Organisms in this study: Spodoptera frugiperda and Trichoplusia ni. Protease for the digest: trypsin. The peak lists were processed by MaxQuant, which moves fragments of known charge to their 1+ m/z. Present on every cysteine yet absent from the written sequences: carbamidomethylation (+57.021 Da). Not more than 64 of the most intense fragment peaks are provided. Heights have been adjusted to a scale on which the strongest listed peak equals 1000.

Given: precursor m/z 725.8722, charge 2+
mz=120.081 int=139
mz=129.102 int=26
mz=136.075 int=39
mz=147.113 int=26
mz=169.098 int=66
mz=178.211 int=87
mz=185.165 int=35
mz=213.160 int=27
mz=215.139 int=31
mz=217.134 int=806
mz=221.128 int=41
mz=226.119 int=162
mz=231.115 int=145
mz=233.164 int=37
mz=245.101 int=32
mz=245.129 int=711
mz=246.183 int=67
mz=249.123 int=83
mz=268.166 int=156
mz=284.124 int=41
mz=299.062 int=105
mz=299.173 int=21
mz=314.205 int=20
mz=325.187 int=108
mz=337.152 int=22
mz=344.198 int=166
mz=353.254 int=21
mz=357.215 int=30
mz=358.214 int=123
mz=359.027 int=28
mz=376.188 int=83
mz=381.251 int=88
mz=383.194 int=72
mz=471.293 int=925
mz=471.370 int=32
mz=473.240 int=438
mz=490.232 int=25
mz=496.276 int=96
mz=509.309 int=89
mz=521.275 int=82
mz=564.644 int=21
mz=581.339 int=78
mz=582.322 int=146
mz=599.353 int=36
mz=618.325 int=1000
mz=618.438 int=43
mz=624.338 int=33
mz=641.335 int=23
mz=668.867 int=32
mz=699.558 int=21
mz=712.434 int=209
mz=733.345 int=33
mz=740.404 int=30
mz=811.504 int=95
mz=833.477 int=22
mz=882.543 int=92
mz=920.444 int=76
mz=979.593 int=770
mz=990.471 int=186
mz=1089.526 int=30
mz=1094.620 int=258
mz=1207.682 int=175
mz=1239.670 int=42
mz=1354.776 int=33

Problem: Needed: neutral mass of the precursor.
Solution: 1449.730 Da, from (m/z − 1.00728) × 2.

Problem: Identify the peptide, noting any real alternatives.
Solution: FTLVAWDPPGYGK
Probability: 99%

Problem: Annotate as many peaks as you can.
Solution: F immonium 120.081, y1-H2O 129.102, Y immonium 136.075, y1 147.113, a2 221.128, b2-H2O 231.115, b2 249.123, int. TLV 314.205, b3-H2O 344.198, y5 521.275, y6 618.325, y7 733.345, y9 990.471, y10 1089.526

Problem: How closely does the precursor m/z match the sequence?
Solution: Compared with the calculated m/z (725.8719), the error amounts to +0.4 ppm.

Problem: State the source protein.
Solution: Valacyclovir hydrolase (LOC113496861, A0A7E5VUK6, Trichoplusia ni), residues 79 to 91.

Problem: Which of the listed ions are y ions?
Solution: y1, y5, y6, y7, y9 and y10.